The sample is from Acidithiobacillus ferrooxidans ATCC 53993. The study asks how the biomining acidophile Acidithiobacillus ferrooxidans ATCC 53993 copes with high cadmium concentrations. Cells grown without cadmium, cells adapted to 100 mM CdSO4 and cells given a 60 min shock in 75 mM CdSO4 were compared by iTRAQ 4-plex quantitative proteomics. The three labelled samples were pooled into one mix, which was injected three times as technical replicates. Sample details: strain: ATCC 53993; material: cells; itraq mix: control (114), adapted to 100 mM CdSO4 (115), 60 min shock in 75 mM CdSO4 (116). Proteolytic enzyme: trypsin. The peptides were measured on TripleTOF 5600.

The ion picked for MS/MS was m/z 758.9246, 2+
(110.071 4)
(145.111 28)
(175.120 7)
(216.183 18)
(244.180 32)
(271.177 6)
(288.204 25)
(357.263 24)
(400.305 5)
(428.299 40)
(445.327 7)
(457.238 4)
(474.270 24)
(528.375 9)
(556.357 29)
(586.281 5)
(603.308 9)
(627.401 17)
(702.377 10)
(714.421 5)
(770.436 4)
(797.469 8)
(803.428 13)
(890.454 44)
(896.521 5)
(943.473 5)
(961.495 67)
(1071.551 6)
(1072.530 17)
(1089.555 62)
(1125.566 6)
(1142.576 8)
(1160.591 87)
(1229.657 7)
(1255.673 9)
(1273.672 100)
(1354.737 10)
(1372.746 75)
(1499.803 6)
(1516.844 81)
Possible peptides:
1) (itraq4)-VLAQASTVEGELR | high
Modifications: an iTRAQ 4-plex tag on the N-terminus
Elemental formula: C62[13C]3H113N18[15N]O22
Calculated monoisotopic mass: 1515.8379 Da
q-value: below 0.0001
Source protein: Large ribosomal subunit protein uL18 (rplR, B5ELZ5)
Protein positions: 47-59
Observed mass: 1515.835 Da
Assigned peaks:
- 145.111: cleaved tag
- 175.120: y1
- 216.183: a1
- 244.180: b1
- 271.177: y2-NH3
- 288.204: y2
- 357.263: b2
- 400.305: a3
- 428.299: b3
- 457.238: y4-NH3
- 474.270: y4
- 556.357: b4
- 586.281: y5-NH3
- 603.308: y5
- 627.401: b5
- 702.377: y6
- 714.421: b6
- 797.469: b7-H2O
- 803.428: y7
- 890.454: y8
- 896.521: b8-H2O
- 943.473: y9-H2O
- 961.495: y9
- 1071.551: y10-H2O
- 1072.530: y10-NH3
- 1089.555: y10
- 1142.576: y11-H2O
- 1160.591: y11
- 1229.657: b11
- 1255.673: y12-H2O
- 1273.672: y12
- 1516.844: prec